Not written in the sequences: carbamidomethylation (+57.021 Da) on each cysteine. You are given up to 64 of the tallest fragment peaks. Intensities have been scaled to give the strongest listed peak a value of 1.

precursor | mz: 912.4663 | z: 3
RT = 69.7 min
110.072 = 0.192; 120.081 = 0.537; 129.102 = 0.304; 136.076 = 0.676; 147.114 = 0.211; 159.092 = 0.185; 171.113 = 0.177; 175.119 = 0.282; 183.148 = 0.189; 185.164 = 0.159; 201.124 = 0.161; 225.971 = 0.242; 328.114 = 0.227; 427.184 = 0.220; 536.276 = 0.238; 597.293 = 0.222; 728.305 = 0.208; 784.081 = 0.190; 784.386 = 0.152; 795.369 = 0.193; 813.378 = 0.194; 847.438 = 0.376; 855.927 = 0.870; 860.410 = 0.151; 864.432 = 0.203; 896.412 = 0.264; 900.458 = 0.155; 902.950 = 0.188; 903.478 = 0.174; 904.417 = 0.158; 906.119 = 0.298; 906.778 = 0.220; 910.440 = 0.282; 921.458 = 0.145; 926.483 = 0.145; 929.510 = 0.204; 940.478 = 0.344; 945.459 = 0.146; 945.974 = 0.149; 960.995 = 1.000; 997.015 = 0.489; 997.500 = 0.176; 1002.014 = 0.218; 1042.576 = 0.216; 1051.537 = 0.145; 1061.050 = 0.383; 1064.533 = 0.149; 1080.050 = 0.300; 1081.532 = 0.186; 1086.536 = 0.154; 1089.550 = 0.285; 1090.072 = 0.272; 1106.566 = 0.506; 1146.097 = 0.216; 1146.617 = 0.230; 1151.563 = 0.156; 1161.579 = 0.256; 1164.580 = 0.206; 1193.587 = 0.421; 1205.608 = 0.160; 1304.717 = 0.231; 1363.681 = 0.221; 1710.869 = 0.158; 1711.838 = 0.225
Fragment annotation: y1 +R = 175.119, y8 = 910.440, y10 +PV = 1106.566, y11 +S = 1193.587, y11++ = 597.293, y13 +GI = 1363.681, y16 +PSY = 1710.869, y16++ = 855.927, y18++ +PL = 960.995, y20++ +SI = 1061.050, y21++ +G = 1089.550, y22++ +L = 1146.097, y17-H2O++ = 903.478, b3-H2O = 328.114, b4-H2O = 427.184, parent-NH3+++ = 906.778, immonium H = 110.072, immonium Y = 136.076
First choice: EESVLGSIPLPSYGISPVGPEDHISR
Estimated probability: 90%
Modified residues: none | Formula: C121H191N31O41 | Calculated mass: 2734.3814 Da | Precursor mass error: -1.6 ppm | Intensity explained: 40% | Measured neutral mass: 2734.377 Da

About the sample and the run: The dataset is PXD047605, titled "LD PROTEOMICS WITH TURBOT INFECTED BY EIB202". Derived from Scophthalmus maximus. Sample details: material: liver lipid droplets; time: 48 hours post-injection; treatment: PBS injection (control). The proteins had been digested by trypsin. The instrument was Q Exactive HF, and the fragmentation method was HCD.